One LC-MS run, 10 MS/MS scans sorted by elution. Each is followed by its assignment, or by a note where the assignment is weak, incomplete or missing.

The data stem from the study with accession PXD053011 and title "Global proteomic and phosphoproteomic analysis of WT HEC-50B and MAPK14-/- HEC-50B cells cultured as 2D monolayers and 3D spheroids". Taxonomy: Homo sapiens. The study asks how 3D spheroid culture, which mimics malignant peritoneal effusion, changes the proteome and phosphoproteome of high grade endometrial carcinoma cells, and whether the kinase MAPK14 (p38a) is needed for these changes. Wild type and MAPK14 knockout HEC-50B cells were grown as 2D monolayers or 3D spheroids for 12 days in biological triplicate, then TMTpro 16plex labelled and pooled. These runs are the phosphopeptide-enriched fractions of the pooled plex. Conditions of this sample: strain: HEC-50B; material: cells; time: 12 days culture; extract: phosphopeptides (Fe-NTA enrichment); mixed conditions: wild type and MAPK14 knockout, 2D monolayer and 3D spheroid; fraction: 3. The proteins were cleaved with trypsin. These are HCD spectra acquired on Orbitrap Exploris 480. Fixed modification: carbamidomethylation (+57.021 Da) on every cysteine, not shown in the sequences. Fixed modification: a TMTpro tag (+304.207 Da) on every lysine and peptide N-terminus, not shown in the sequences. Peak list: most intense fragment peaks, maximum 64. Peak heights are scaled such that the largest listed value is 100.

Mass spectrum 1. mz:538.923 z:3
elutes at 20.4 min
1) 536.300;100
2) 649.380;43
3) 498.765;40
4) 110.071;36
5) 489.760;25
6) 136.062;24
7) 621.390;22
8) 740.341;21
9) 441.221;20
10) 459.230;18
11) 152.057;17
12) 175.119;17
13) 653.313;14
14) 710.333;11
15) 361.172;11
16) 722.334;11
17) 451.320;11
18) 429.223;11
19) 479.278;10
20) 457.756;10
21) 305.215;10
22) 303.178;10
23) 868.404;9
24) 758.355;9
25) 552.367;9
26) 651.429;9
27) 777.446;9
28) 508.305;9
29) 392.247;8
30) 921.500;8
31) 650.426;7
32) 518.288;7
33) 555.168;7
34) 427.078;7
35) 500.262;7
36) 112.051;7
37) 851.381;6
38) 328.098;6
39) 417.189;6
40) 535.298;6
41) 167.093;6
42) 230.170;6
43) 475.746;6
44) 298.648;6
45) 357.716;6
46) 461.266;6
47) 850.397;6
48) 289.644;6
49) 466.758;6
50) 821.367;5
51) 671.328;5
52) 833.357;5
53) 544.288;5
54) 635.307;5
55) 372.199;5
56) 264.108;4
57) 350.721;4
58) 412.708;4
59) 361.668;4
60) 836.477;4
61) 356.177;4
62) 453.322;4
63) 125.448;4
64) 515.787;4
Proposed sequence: SSGLQSGHSS[Phospho]QR
Probability: 85%
Not ruled out: SSGLQSGHS[Phospho]SQR (15%)
These differ only in where the modification sits.
Mods: phosphorylation on S10
From protein: AF4/FMR2 family member 4 (AFF4, Q9UHB7)
Protein's organism: Homo sapiens
Annotation for the leading candidate: 175.119: y1, 303.178: y2, 392.247: b1, 479.278: b2, 536.300: b3, 649.380: b4, 777.446: b5, 921.500: b7, 372.199: y3-H3PO4, 459.230: y4-H3PO4, 298.648: y5-H3PO4^2, 653.313: y6-H3PO4, 740.341: y7-H3PO4, 868.404: y8-H3PO4, 461.266: b2-H2O, 518.288: b3-H2O, 508.305: a3, 621.390: a4, 110.071: H immonium, 305.215: tag ion

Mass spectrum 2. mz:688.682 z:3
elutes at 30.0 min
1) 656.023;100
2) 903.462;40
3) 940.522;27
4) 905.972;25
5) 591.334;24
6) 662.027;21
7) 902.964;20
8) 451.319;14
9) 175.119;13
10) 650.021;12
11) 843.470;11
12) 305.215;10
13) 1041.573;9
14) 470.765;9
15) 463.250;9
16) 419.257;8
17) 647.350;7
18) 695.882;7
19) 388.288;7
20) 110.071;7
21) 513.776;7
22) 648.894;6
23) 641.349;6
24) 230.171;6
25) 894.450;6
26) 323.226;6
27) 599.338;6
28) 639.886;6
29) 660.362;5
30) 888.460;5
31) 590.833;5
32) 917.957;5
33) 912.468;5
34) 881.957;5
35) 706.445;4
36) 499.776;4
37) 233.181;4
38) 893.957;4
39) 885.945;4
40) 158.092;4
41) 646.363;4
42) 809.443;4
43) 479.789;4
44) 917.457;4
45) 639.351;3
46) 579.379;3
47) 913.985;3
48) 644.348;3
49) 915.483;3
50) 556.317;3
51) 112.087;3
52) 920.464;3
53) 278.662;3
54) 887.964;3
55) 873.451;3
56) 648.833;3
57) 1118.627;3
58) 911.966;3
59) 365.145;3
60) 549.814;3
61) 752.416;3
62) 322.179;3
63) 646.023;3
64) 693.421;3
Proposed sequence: NHSGS[Phospho]RTPPVALNSSR
Probability: 75%
Not ruled out: NHS[Phospho]GSRTPPVALNSSR (25%)
These differ only in where the modification sits.
From protein: Serine/arginine repetitive matrix protein 2 (SRRM2, Q9UQ35)
Protein's organism: Homo sapiens
Annotation for the leading candidate: 175.119: y1, 647.350: y6, 843.470: y8, 940.522: y9, 470.765: y9^2, 1041.573: y10, 599.338: y11^2, 419.257: b1, 556.317: b2, 278.662: b2^2, 322.179: b3^2, 158.092: y1-NH3, 463.250: b6-H3PO4^2, 513.776: b7-H3PO4^2, 660.362: b10-H3PO4^2, 695.882: b11-H3PO4^2, 752.416: b12-H3PO4^2, 809.443: b13-H3PO4^2, 656.023: p-H3PO4^3, 110.071: H immonium, 112.087: R-NH3 immonium, 305.215: tag ion

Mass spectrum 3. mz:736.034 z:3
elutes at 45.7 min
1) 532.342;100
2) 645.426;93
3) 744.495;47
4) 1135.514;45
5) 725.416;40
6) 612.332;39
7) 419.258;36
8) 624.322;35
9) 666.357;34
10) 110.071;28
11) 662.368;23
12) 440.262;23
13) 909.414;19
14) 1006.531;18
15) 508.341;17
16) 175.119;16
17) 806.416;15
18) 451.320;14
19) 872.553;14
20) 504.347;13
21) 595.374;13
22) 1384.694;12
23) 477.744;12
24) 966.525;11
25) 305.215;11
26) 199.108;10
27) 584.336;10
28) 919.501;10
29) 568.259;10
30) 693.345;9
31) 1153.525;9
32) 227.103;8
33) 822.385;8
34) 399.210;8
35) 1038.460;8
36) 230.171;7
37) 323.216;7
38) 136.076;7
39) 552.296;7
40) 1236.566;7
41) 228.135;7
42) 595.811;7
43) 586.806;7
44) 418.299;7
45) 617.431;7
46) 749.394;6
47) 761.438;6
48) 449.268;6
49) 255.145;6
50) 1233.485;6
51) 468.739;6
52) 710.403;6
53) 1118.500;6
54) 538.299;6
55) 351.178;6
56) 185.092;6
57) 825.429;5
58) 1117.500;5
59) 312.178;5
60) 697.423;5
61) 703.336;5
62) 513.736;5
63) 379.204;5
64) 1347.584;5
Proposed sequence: NILVQTPESES[Phospho]PQSHR
Probability: 98%
Not ruled out: none
Mods: phosphorylation on S11
From protein: E3 ubiquitin-protein ligase TRIM9 (TRIM9, Q9C026)
Protein's organism: Homo sapiens
Annotation: 175.119: y1, 312.178: y2, 399.210: y3, 624.322: y5, 1233.485: y10, 419.258: b1, 532.342: b2, 645.426: b3, 744.495: b4, 872.553: b5, 693.345: y6-H3PO4, 822.385: y7-H3PO4, 909.414: y8-H3PO4, 1038.460: y9-H3PO4, 1135.514: y10-H3PO4, 568.259: y10-H3PO4^2, 1236.566: y11-H3PO4, 504.347: a2, 617.431: a3, 199.108: internal TP, 227.103: internal PE, 228.135: internal VQ, 110.071: H immonium, 305.215: tag ion

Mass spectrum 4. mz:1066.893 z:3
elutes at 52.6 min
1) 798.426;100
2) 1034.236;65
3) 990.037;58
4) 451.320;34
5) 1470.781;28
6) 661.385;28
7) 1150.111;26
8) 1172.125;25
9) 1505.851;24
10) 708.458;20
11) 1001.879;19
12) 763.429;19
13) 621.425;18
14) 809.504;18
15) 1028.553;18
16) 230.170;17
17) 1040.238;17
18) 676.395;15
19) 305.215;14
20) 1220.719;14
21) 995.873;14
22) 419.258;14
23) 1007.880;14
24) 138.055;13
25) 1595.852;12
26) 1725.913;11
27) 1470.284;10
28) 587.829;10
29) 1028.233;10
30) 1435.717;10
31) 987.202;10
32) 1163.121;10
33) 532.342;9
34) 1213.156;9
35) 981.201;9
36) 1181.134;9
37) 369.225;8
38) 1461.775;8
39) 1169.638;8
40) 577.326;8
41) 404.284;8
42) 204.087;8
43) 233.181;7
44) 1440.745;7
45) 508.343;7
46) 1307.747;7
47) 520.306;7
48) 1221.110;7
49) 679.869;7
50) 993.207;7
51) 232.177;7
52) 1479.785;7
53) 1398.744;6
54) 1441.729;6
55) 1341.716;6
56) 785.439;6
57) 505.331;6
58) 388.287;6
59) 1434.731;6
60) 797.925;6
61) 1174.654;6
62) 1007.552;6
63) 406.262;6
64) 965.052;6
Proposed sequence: NTGVSPASRPSPGT[Phospho]PTSPSNLTSGLK
Probability: 95%
Not ruled out: none
Mods: phosphorylation on T14
From protein: Regulation of nuclear pre-mRNA domain-containing protein 2 (RPRD2, Q5VT52)
Protein's organism: Homo sapiens
Annotation: 451.320: y1, 621.425: y3, 708.458: y4, 809.504: y5, 1220.719: y9, 1307.747: y10, 1505.851: y12, 419.258: b1, 520.306: b2, 577.326: b3, 676.395: b4, 763.429: b5, 1174.654: b9, 587.829: b9^2, 679.869: b11^2, 1169.638: y21-H3PO4^2, 1213.156: y22-H3PO4^2, 1341.716: b11-NH3, 1595.852: b14-H3PO4, 798.426: b14-H3PO4^2, 1034.236: p-H3PO4^3, 305.215: tag ion

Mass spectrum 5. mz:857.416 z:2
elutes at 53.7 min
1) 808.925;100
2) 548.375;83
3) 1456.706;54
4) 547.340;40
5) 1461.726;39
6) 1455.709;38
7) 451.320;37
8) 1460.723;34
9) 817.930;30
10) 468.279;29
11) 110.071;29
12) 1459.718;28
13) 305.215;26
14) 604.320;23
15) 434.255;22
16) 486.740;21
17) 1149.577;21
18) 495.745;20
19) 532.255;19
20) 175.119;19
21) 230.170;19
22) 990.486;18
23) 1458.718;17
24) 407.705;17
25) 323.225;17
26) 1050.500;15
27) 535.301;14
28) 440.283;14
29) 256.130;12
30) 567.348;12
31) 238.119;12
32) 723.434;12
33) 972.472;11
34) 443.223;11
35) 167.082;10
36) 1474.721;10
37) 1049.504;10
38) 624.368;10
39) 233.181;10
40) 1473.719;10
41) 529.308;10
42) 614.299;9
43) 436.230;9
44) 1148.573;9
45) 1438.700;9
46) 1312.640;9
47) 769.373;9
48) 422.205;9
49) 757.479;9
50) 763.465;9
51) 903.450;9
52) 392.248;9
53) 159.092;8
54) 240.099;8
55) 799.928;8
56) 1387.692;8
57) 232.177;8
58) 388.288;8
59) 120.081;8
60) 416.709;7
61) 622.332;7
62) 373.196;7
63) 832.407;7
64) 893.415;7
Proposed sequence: YVGVS[Phospho]SDSVGGFR
Probability: 35%
Not ruled out: YVGVSSDS[Phospho]VGGFR (35%); YVGVSS[Phospho]DSVGGFR (25%)
These differ only in where the modification sits.
From protein: Clathrin interactor 1 (CLINT1, Q14677)
Protein's organism: Homo sapiens
Annotation for the leading candidate: 175.119: y1, 436.230: y4, 535.301: y5, 622.332: y6, 468.279: b1, 567.348: b2, 624.368: b3, 723.434: b4, 604.320: y6-H2O, 893.415: y9-H3PO4, 1049.504: y11-H3PO4, 1148.573: y12-H3PO4, 440.283: a1, 120.081: F immonium, 305.215: tag ion

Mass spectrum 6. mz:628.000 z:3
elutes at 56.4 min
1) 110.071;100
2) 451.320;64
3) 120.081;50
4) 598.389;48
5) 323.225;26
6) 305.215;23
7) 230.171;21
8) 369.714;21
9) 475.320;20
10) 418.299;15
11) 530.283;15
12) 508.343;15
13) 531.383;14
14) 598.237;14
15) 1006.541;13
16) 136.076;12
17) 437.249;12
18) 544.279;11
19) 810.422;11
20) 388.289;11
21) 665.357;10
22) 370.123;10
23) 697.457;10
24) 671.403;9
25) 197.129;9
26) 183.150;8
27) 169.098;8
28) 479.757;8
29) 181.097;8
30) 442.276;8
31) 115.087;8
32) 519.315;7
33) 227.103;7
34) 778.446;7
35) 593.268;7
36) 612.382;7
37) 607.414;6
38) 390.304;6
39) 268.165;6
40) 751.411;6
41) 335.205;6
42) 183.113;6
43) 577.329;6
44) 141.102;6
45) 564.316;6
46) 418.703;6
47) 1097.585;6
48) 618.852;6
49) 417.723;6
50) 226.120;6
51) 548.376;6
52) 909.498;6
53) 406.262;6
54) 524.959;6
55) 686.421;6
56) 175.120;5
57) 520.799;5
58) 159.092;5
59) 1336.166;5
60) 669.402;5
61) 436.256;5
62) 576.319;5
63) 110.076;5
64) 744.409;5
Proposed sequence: LGHGS[Phospho]YGEVFK
Probability: 99%
Not ruled out: none
Mods: phosphorylation on S5
From protein: Membrane-associated tyrosine- and threonine-specific cdc2-inhibitory kinase (PKMYT1, Q99640)
Protein's organism: Homo sapiens
Annotation: 451.320: y1, 598.389: y2, 697.457: y3, 418.299: b1, 475.320: b2, 612.382: b3, 669.402: b4, 335.205: b4^2, 418.703: b5^2, 593.268: b8^2, 369.714: b5-H3PO4^2, 479.757: b7-H3PO4^2, 544.279: b8-H3PO4^2, 390.304: a1, 110.071: H immonium, 120.081: F immonium, 136.076: Y immonium, 305.215: tag ion

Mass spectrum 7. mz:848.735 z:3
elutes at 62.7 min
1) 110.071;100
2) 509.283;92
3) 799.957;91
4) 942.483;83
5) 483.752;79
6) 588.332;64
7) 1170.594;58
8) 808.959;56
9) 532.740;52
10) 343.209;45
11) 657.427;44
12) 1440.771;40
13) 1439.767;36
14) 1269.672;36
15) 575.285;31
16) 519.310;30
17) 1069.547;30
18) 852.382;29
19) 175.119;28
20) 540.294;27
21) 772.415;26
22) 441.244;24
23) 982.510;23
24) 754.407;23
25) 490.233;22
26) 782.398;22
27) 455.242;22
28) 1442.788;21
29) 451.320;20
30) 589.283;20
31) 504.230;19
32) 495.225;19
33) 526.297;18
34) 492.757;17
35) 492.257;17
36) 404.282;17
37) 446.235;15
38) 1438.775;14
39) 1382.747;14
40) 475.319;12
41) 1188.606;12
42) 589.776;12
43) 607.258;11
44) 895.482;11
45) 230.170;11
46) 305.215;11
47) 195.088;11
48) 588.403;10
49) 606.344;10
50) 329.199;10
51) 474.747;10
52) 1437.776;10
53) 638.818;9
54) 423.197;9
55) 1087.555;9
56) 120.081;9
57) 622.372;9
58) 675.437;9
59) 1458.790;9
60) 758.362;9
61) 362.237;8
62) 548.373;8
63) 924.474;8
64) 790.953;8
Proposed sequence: VDS[Phospho]PSHGLVTSSLCIPS[Phospho]PAR
Probability: 90%
Not ruled out: VDSPS[Phospho]HGLVTSSLCIPS[Phospho]PAR (10%)
These differ only in where the modification sits.
Mods: phosphorylation on S3 and phosphorylation on S17
From protein: Death domain-associated protein 6 (DAXX, Q9UER7)
Protein's organism: Homo sapiens
Annotation for the leading candidate: 175.119: y1, 343.209: y3, 607.258: y5, 404.282: b1, 519.310: b2, 504.230: b6^2, 532.740: b7^2, 589.283: b8^2, 638.818: b9^2, 509.283: y5-H3PO4, 622.372: y6-H3PO4, 782.398: y7-H3PO4, 895.482: y8-H3PO4, 982.510: y9-H3PO4, 1069.547: y10-H3PO4, 1170.594: y11-H3PO4, 1269.672: y12-H3PO4, 1382.747: y13-H3PO4, 1439.767: y14-H3PO4, 588.332: b3-H3PO4, 772.415: b5-H3PO4, 852.382: b5-H2O, 455.242: b6-H3PO4^2, 495.225: b6-H2O^2, 483.752: b7-H3PO4^2, 540.294: b8-H3PO4^2, 195.088: internal HG, 492.257: internal PSHGL, 110.071: H immonium, 305.215: tag ion, 1440.771: y14-H3PO4 iso1

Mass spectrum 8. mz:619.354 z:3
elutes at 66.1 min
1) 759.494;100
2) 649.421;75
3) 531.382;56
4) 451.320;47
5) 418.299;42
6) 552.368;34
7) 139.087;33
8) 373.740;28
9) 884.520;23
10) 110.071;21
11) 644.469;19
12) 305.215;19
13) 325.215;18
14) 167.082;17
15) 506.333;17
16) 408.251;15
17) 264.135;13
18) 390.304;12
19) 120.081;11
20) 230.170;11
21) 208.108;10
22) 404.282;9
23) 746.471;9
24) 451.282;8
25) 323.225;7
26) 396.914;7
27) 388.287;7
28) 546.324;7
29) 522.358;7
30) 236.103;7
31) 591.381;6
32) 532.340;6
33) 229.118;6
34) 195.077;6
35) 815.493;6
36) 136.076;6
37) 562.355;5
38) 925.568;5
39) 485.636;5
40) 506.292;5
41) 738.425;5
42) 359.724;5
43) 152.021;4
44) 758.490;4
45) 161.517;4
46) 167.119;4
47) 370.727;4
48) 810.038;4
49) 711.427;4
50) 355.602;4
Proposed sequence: LLLDPSS[Phospho]PPTK
Probability: 95%
Not ruled out: none
Mods: phosphorylation on S7
From protein: Ragulator complex protein LAMTOR1 (LAMTOR1, Q6IAA8)
Protein's organism: Homo sapiens
Annotation: 451.320: y1, 552.368: y2, 649.421: y3, 325.215: y3^2, 746.471: y4, 373.740: y4^2, 418.299: b1, 531.382: b2, 644.469: b3, 759.494: b4, 815.493: y5-H3PO4, 408.251: y5-H3PO4^2, 925.568: b6-H2O, 390.304: a1, 229.118: internal LD, 305.215: tag ion

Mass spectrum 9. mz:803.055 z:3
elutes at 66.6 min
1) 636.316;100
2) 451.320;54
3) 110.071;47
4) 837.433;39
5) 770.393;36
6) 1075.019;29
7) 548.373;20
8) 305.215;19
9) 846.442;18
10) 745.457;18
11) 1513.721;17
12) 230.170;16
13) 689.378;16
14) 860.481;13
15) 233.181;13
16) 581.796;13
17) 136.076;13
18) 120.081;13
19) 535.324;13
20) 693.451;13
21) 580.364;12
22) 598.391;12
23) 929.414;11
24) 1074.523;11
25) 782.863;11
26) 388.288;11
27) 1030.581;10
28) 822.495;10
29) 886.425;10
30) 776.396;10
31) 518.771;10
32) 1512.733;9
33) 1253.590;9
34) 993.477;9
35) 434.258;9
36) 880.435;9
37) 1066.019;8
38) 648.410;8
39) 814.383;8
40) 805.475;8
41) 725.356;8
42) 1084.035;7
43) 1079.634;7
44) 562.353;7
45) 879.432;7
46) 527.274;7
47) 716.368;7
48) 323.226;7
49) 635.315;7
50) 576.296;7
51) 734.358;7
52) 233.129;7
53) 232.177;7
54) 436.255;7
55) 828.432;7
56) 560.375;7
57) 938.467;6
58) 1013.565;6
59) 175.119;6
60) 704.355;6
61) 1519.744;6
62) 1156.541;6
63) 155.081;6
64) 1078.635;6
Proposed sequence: ESDPFRGS[Phospho]ATDDFFK
Probability: 98%
Not ruled out: none
Mods: phosphorylation on S8
From protein: Epidermal growth factor receptor substrate 15-like 1 (EPS15L1, Q9UBC2)
Protein's organism: Homo sapiens
Annotation: 451.320: y1, 598.391: y2, 745.457: y3, 860.481: y4, 886.425: y12^2, 434.258: b1, 636.316: b3, 880.435: b5, 518.771: b6^2, 837.433: y12-H3PO4^2, 938.467: y14-H3PO4^2, 581.796: b8-H3PO4^2, 725.356: b11-H3PO4^2, 782.863: b12-H3PO4^2, 770.393: p-H3PO4^3, 120.081: F immonium, 305.215: tag ion

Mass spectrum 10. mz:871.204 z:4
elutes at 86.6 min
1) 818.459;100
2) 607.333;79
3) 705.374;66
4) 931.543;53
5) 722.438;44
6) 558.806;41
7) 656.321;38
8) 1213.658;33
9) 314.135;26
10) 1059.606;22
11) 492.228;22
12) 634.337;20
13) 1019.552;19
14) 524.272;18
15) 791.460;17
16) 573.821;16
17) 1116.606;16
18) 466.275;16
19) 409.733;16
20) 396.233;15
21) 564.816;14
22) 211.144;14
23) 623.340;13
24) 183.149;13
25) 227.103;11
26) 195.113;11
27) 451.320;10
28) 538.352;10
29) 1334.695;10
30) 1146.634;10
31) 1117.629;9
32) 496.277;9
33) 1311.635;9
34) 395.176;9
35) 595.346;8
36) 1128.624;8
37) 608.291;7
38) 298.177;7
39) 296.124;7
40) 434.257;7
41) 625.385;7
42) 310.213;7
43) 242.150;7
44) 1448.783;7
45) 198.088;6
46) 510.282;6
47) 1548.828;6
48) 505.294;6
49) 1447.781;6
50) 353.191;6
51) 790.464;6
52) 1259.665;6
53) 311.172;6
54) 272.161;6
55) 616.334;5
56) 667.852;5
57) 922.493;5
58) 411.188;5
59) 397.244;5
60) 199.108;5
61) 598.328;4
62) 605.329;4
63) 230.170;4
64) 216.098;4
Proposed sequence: EAEALLQSMGLTPESPIVPPPMS[Phospho]PSSK
Probability: 99%
Not ruled out: none
Mods: phosphorylation on S23
From protein: Isoform 2B of Cytoplasmic dynein 1 intermediate chain 2 (DYNC1I2, Q13409-2)
Protein's organism: Homo sapiens
Annotation: 451.320: y1, 538.352: y2, 625.385: y3, 722.438: y4, 1311.635: y9, 656.321: y9^2, 434.257: b1, 505.294: b2, 634.337: b3, 705.374: b4, 818.459: b5, 931.543: b6, 1059.606: b7, 1146.634: b8, 1334.695: b10, 1447.781: b11, 1548.828: b12, 791.460: y5-H3PO4, 396.233: y5-H3PO4^2, 922.493: y6-H3PO4, 1019.552: y7-H3PO4, 510.282: y7-H3PO4^2, 1116.606: y8-H3PO4, 558.806: y8-H3PO4^2, 1213.658: y9-H3PO4, 607.333: y9-H3PO4^2, 1128.624: b8-H2O, 1259.665: b9-H2O, 790.464: a5, 183.149: internal PI-CO, 195.113: internal PP, 198.088: internal QS-H2O, 199.108: internal TP, 211.144: internal PI, 216.098: internal QS, 227.103: internal PE, 242.150: internal LQ, 272.161: internal GLT, 296.124: internal PES-H2O, 298.177: internal SPI, 310.213: internal PIV, 314.135: internal PES, 397.244: internal SPIV, 411.188: internal PESP, 524.272: internal PESPI, 623.340: internal PESPIV, 1448.783: b11 iso1